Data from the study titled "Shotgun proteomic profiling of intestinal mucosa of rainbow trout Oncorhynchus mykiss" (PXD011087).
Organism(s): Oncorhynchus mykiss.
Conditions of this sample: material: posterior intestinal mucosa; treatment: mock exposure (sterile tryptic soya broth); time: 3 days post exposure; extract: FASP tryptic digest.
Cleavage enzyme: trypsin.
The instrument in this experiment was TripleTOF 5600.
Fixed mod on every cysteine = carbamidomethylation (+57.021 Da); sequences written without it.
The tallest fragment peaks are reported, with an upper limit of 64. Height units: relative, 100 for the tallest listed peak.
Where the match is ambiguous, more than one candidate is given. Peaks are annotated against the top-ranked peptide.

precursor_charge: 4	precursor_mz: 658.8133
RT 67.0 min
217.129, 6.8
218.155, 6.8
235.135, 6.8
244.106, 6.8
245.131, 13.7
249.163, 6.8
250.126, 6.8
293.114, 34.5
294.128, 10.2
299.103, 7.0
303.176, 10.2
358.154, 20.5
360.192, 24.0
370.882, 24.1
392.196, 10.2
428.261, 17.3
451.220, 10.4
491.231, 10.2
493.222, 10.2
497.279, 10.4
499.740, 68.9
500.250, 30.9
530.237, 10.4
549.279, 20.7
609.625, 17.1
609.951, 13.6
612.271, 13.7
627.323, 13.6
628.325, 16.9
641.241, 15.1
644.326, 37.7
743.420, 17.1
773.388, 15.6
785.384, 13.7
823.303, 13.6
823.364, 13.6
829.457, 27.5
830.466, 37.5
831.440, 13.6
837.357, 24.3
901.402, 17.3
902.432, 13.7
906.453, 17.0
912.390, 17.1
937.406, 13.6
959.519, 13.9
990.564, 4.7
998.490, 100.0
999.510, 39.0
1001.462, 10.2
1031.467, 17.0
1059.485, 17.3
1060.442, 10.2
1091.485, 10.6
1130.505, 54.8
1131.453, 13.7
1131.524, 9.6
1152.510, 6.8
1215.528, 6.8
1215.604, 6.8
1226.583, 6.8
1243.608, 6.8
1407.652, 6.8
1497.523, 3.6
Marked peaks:
- 303.176: y2 +QR
- 360.192: y3 +G
- 644.326: y5 +FH
- 451.220: y7^2+ +EQ
- 998.490: y8 +P
- 499.740: y8^2+
- 549.279: y9^2+ +V
- 1226.583: y10 +E
- 641.241: b6
- 912.390: b9 +TIG
- 530.237: b10^2+ +F
- 1130.505: b11 +A
- 491.231: y8-NH3^2+
- 837.357: b8-H2O
- 1059.485: b19-H2O^2+
Peptide call: AGEDMHTIGFAIYEVPEQFHGQR (confidence 99%)
Modified residues: none | Monoisotopic mass: 2631.2176 Da | Mass error: +2.5 ppm | Bonds covered: 11 of 22 | Order taken from the database: A1-H6, T7-G9, I12-Y13, E17-Q18, F19-H20, Q22-R23